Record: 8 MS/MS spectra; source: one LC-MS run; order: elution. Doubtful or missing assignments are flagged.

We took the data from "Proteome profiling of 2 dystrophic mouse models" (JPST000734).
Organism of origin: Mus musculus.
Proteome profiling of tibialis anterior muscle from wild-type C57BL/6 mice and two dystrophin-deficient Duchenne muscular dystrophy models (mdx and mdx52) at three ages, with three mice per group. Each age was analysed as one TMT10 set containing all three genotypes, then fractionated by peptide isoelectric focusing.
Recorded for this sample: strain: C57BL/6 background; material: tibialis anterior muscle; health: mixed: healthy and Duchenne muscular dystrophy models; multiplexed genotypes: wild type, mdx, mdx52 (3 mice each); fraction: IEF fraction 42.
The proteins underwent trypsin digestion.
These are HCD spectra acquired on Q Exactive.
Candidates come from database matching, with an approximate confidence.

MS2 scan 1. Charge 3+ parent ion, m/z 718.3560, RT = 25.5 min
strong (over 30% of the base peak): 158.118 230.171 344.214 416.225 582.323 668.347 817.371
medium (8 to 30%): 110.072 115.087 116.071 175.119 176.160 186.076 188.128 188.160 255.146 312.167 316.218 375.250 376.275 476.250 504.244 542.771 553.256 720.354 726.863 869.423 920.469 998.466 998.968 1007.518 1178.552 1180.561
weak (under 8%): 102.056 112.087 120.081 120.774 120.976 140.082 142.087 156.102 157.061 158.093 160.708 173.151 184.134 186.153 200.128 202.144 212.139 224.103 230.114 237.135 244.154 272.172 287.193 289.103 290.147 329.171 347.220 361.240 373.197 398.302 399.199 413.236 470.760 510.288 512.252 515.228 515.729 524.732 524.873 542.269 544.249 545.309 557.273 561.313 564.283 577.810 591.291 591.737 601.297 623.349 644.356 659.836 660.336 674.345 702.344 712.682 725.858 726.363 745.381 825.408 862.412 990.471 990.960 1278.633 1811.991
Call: [TMT6plex]-NC[Carbamidomethyl]PTN[Deamidated]GDK[TMT6plex]NFESGPR via the M+1 peak, probability 0.90
Peak labels: Imm-E at 102.056, Imm-R-17 at 112.087, Imm-F at 120.081, y1-17 at 158.093, y1 at 175.119, tag ion at 230.171, y2-17 at 255.146, y2 at 272.172, y3-17 at 312.167, a1 at 316.218, b1 at 344.214, y4-17 at 399.199, y4 at 416.225, a2 at 476.250, b2 at 504.244, y8^2+ at 582.323, b3 at 601.297, int. GDK[TMT6plex]N at 644.356, y10-17^2+ at 659.836, y10-17^2+ isotope at 660.336, y10^2+ at 668.347, a4 at 674.345, b4 at 702.344, y11^2+ at 725.858, y11^2+ isotope at 726.363, b5 at 817.371

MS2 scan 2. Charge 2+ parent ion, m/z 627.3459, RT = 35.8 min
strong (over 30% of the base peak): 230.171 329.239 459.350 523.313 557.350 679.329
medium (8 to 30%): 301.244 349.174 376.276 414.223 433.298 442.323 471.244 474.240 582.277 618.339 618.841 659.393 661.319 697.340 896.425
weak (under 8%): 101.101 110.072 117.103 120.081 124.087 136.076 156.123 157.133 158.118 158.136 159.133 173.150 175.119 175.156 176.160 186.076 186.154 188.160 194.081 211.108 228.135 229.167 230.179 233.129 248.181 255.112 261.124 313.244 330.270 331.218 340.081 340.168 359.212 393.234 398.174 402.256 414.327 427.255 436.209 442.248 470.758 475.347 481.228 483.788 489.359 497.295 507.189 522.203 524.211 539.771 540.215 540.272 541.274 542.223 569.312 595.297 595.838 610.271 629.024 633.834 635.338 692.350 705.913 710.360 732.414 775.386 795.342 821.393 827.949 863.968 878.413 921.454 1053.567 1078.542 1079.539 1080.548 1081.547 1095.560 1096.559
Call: [TMT6plex]-VLDPEGK[TMT6plex] + a calcium ion in place of two protons (+37.947 Da) (site open), probability 0.90
Peak labels: tag ion at 230.171, a1 at 301.244, b1 at 329.239, y4-18^2+ at 340.168, y4^2+ at 349.174, y1 at 376.276, y5-17^2+ at 398.174, a2 at 414.327, y2 at 433.298, b2 at 442.323, b3 at 557.350, y3-18 at 582.277, prec-18^2+ at 618.339, prec-18^2+ isotope at 618.841, y4-18 at 679.329, y4 at 697.340, y5-17 at 795.342, b5 at 821.393, b6 at 878.413

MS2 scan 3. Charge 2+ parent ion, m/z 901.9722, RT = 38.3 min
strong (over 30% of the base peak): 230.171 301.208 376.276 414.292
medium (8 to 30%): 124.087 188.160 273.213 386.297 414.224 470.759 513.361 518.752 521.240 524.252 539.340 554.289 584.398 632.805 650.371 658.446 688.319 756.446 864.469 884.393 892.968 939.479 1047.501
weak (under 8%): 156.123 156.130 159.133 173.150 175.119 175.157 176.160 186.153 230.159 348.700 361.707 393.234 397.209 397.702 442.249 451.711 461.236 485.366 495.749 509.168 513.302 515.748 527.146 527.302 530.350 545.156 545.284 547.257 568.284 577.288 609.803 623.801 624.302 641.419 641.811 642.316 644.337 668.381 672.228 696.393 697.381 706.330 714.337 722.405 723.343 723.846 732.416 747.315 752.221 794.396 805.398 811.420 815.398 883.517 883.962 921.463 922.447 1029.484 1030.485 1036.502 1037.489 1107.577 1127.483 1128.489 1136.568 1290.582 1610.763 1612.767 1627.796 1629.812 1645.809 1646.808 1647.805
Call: no peptide assigned

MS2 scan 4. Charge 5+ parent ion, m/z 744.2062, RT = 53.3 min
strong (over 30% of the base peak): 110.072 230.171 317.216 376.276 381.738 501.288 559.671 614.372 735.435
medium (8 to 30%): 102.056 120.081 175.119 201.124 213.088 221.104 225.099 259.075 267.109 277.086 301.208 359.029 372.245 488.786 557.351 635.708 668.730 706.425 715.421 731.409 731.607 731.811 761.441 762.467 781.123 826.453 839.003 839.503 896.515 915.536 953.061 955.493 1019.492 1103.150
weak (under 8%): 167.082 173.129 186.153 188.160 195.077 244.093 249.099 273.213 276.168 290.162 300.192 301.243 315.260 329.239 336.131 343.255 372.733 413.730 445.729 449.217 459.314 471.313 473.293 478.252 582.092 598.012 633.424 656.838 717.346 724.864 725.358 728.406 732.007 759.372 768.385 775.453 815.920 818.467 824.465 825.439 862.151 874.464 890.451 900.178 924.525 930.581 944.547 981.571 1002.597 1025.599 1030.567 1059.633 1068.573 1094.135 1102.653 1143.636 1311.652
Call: [TMT6plex]-AAELEM[Oxidation]ELNEHSLVIDTLK[TMT6plex]EVDETRK[TMT6plex] via the M+1 peak, probability 0.50; else [TMT6plex]-AAELEM[Oxidation]ELN[Deamidated]EHSLVIDTLK[TMT6plex]EVDETRK[TMT6plex], probability 0.50
A deamidated peptide is hard to tell from a heavier isotope of the unmodified one.
Peak labels (first sequence): Imm-E at 102.056, Imm-H at 110.072, int. SL-28 at 173.129, int. SL at 201.124, int. HS at 225.099, tag ion at 230.171, int. NE at 244.093, int. EH-18 at 249.099, int. EM[Oxidation]-18 at 259.075, int. EH at 267.109, a1 at 273.213, int. EM[Oxidation] at 277.086, int. SLV at 300.192, b1 at 301.208, y3^2+ at 317.216, b2 at 372.245, y4-18^2+ at 372.733, y1 at 376.276, y4^2+ at 381.738, a3 at 473.293, y6^2+ at 488.786, b3 at 501.288, y10^3+ at 559.671, y11^3+ at 598.012, b4 at 614.372, y3 at 633.424, y12^3+ at 635.708, y13^3+ at 668.730, y14^3+ at 706.425, y15^3+ at 735.435, y4 at 762.467, y16^3+ at 781.123, b6-64 at 826.453, y10^2+ at 839.003, y10^2+ isotope at 839.503, y18^3+ at 862.151, b6 at 890.451, y11^2+ at 896.515, y12-17^2+ at 944.547, y12^2+ at 953.061, b7-64 at 955.493, y13^2+ at 1002.597, b7 at 1019.492, b8-64 at 1068.573, y15-17^2+ at 1094.135, y15^2+ at 1102.653, y15^2+ isotope at 1103.150

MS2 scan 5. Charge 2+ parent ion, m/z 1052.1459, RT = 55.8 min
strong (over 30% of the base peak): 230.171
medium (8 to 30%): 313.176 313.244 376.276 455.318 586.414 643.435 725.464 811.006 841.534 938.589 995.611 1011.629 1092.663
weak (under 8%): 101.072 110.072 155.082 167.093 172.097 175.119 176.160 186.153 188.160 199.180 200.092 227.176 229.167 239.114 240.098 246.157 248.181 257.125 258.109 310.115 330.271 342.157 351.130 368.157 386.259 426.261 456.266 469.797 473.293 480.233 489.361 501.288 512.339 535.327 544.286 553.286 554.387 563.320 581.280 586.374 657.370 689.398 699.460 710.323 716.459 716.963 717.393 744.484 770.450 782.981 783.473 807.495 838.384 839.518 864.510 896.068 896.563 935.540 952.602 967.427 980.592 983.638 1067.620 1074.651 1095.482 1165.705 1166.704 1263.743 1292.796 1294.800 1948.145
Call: [TMT6plex]-VIILDK[Succinyl]PGPPTGPIK[TMT6plex], probability 0.85; else other, probability 0.15
Peak labels: tag ion at 230.171, y1 at 376.276, y7^2+ at 469.797, y2 at 489.361, int. PPTGPI at 563.320, y3 at 586.414, y4 at 643.435, y5 at 744.484, y6 at 841.534, b14^2+ at 864.510, y7 at 938.589, a6 at 983.638, y8 at 995.611, b6 at 1011.629, y9-18 at 1074.651, y9 at 1092.663, b8 at 1165.705, b8 isotope at 1166.704

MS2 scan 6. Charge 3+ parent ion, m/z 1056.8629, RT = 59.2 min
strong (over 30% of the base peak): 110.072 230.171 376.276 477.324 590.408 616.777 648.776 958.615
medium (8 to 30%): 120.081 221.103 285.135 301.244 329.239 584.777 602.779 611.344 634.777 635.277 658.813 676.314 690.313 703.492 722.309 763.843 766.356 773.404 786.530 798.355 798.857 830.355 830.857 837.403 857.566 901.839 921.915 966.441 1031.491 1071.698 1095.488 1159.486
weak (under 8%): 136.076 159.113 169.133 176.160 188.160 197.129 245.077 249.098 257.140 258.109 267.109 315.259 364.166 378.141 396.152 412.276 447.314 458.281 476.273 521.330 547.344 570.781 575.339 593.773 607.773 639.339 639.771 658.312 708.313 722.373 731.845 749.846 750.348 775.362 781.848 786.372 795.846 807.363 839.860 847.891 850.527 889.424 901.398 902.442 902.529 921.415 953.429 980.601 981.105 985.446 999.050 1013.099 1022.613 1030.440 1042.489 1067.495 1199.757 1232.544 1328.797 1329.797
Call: [TMT6plex]-VM[Dioxidation]YMDEEHFFSVEQITAM[Oxidation]LLTK[TMT6plex], probability 0.45; else [TMT6plex]-VMYM[Dioxidation]DEEHFFSVEQITAM[Oxidation]LLTK[TMT6plex], probability 0.40
Same sequence; the site is what is uncertain.
Peak labels (first sequence): Imm-H at 110.072, Imm-F at 120.081, Imm-Y at 136.076, tag ion at 230.171, a1 at 301.244, b1 at 329.239, y1 at 376.276, int. EEH-18 at 378.141, int. EEH at 396.152, y2 at 477.324, y3 at 590.408, b8-18^2+ at 639.771, b8^2+ at 648.776, y4 at 703.492, b9^2+ at 722.309, b4 at 786.372, y5-64 at 786.530, b10^2+ at 795.846, b11-18^2+ at 830.355, b11-18^2+ isotope at 830.857, y5 at 850.527, y6-64 at 857.566, b5 at 901.398, y7-64 at 958.615, y7 at 1022.613, b6 at 1030.440, y8-64 at 1071.698, b7 at 1159.486, y9-64 at 1199.757, y10-64 at 1328.797, y10-64 isotope at 1329.797

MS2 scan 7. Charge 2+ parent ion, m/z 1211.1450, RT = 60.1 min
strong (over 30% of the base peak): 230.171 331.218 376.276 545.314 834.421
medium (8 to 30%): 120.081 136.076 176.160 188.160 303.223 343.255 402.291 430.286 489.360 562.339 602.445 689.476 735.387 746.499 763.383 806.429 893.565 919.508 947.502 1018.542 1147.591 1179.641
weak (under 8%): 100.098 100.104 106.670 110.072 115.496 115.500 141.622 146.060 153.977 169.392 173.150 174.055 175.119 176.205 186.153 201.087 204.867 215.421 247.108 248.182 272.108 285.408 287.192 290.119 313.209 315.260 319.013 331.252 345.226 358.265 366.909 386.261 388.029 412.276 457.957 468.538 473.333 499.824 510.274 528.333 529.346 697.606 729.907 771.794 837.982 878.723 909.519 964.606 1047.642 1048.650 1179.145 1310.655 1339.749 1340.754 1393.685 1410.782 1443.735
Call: [TMT6plex]-TVDW[Dioxidation]ALAEYM[Oxidation]AFGSLLK[TMT6plex], probability 0.90
Peak labels: Imm-F at 120.081, Imm-Y at 136.076, int. AE at 201.087, tag ion at 230.171, a1 at 303.223, b1 at 331.218, y1-18 at 358.265, y1 at 376.276, a2 at 402.291, b2-18 at 412.276, b2 at 430.286, y2 at 489.360, b3 at 545.314, y3 at 602.445, y4 at 689.476, a4 at 735.387, y5 at 746.499, b4 at 763.383, a5 at 806.429, b5 at 834.421, y6 at 893.565, a6 at 919.508, b6 at 947.502, y7 at 964.606, b7 at 1018.542, y8-64 at 1047.642, b8 at 1147.591, prec-64^2+ at 1179.145, prec-64^2+ isotope at 1179.641, b9 at 1310.655, y10-64 at 1339.749, y10-64 isotope at 1340.754, b10-64 at 1393.685, y11-64 at 1410.782

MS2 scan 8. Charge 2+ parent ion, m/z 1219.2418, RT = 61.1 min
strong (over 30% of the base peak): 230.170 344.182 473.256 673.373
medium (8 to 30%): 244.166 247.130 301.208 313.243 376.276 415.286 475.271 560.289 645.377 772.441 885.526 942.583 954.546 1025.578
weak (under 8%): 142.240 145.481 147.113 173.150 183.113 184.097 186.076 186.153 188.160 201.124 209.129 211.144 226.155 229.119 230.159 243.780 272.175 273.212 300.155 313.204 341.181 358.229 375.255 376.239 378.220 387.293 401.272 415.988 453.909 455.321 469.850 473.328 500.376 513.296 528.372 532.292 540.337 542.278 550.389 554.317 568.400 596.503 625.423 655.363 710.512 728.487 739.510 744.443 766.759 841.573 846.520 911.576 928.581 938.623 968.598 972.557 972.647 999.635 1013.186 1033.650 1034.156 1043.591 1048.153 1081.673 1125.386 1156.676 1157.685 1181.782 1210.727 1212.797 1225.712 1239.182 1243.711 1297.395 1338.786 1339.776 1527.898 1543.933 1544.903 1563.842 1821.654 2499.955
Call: [TMT6plex]-AGDSIVLSAISILGK[Succinyl]PLPK[TMT6plex], probability 0.90
Peak labels: int. SI-18 at 183.113, int. SI at 201.124, int. PL at 211.144, tag ion at 230.170, a1 at 273.212, b1 at 301.208, b2 at 358.229, y1 at 376.276, y2-18 at 455.321, b3 at 473.256, y2 at 473.328, a4 at 532.292, b4-18 at 542.278, b4 at 560.289, y3-18 at 568.400, a5 at 645.377, b5-18 at 655.363, b5 at 673.373, a6 at 744.443, b6 at 772.441, b7 at 885.526, y5 at 911.576, b8-18 at 954.546, y6 at 968.598, b8 at 972.557, b9-18 at 1025.578, b9 at 1043.591, y7 at 1081.673, b10 at 1156.676, b10 isotope at 1157.685, prec-17^2+ at 1210.727, b11 at 1243.711, b12-18 at 1338.786